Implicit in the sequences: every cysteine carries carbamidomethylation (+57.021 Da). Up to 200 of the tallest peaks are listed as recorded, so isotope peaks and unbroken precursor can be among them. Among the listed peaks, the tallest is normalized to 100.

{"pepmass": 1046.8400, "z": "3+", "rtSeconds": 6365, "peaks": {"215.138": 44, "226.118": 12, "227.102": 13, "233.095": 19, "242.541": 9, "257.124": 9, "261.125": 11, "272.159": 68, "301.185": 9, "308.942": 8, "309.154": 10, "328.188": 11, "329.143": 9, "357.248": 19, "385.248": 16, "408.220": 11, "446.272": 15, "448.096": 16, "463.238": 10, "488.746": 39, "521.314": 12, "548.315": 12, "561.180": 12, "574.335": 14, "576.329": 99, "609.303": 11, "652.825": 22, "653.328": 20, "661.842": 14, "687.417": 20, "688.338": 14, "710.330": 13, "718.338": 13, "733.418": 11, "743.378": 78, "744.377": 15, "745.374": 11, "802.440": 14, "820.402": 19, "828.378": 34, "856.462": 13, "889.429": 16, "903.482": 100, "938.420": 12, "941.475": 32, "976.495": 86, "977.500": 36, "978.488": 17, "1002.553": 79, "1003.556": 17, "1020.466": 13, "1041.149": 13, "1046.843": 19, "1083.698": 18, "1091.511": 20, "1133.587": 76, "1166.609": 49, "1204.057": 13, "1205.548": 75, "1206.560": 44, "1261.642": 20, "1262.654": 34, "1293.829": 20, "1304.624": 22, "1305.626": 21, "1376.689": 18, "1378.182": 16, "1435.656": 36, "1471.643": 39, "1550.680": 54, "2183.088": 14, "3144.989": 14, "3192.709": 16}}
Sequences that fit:
#1 TLGLYGKDQQ(deam)EAALVDMVNDGVEDLRCK | 50%
#2 TLGLYGKDQ(deam)QEAALVDMVNDGVEDLRCK | 40%
#3 TLGLYGKDQQEAALVDMVNDGVEDLRCK as its M+1 isotope | 10%
Matched peaks for the first candidate: 215.138 (b2); 272.159 (b3); 328.188 (int. LVD); 329.143 (int. VND); 357.248 (a4); 385.248 (b4); 463.238 (y3); 488.746 (y8²⁺); 548.315 (b5); 576.329 (y4); 652.825 (y11²⁺); 653.328 (y11²⁺ isotope); 718.338 (y12²⁺); 733.418 (b7); 820.402 (y6); 976.495 (b9); 977.500 (b9 isotope); 1041.149 (precursor-NH3³⁺); 1046.843 (precursor³⁺); 1091.511 (y9); 1205.548 (y10); 1206.560 (y10 isotope); 1304.624 (y11); 1305.626 (y11 isotope); 1376.689 (b13); 1435.656 (y12); 1550.680 (y13)

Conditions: The analysed material came from Homo sapiens. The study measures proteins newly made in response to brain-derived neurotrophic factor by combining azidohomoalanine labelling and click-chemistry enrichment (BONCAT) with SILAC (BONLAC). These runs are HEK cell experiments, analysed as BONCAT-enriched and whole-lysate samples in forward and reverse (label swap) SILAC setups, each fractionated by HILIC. Recorded for this sample: material: cultured cells; fraction: HILIC fraction 14. Enzyme: trypsin. MS2 fragmentation method: HCD.